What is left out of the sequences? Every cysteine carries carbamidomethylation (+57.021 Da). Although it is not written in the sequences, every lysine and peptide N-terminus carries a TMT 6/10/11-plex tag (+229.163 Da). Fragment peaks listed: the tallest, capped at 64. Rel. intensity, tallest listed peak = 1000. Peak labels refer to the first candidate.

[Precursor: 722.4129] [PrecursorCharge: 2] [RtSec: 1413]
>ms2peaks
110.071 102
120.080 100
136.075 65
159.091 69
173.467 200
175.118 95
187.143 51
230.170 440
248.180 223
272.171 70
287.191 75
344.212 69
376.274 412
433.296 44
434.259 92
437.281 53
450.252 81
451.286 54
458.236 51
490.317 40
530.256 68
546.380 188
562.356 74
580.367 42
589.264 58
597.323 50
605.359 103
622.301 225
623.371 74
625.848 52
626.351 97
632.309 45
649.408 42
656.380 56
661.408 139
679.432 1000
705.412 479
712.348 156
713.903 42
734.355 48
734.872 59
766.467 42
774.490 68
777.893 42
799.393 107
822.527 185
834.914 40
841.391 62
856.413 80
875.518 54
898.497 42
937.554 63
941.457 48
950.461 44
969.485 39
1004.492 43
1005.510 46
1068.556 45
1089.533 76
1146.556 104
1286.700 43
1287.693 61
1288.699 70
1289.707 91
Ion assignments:
* 120.080 = immonium F
* 136.075 = immonium Y
* 230.170 = whole tag
* 344.212 = b1
* 376.274 = y1
* 622.301 = b3
* 713.903 = precursor-NH3^2
* 822.527 = y5
* 937.554 = y6
* 969.485 = b6
* 1068.556 = b7
Top hit: NYN[Deamidated]SFLVK (99%)
PTMs: deamidation on N3
Formula: C62[13C]8H108N12[15N]2O18
Calculated mass: 1442.8175 Da
Precursor error: -4.3 ppm
Backbone bonds with an ion: 5 of 7
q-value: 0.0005
Neutral mass: 1442.811 Da
Order not shown by the fragments: S4-L6

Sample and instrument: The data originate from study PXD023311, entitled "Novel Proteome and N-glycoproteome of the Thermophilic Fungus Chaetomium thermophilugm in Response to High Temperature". The sample analysed here came from Thermochaetoides thermophila. Enzyme used for proteolysis: trypsin. The instrument in this experiment was Q Exactive Plus; ions were fragmented by HCD.